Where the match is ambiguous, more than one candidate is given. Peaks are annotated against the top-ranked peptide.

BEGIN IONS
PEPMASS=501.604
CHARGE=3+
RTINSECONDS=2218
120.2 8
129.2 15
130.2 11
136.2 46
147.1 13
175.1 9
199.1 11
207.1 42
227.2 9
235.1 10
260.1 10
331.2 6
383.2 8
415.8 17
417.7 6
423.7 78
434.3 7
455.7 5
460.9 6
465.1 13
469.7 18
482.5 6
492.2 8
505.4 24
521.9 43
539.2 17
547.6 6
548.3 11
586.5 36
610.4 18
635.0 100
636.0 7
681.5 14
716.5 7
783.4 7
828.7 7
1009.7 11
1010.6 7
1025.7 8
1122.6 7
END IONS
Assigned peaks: 147.1: y1 +K, 260.1: y2 +L, 331.2: y3 +A, 465.1: y9++, 521.9: y10++ +L, 586.5: y11++ +E, 635.0: y12++ +P, 423.7: y12+++, 235.1: b2 +AY, 207.1: a2, 136.2: imm Y
What it could be:
#1 AYPELGRENAAALK (99%)
Calculated monoisotopic mass: 1501.7889 Da
Explained intensity: 57%
Backbone bonds with an ion: 7 of 13
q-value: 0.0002
Measured neutral mass: 1501.790 Da
Residues the ladder does not order: A1-Y2, G6-A11

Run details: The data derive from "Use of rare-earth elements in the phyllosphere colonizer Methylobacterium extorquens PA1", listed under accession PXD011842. The sample material stems from Methylorubrum extorquens PA1. Recorded for this sample: strain: PA1; material: bacterial cells. Proteolysis: trypsin. Fragmentation was carried out by HCD, with Orbitrap Fusion as the instrument. Fragment m/z values are accurate only to about 0.5.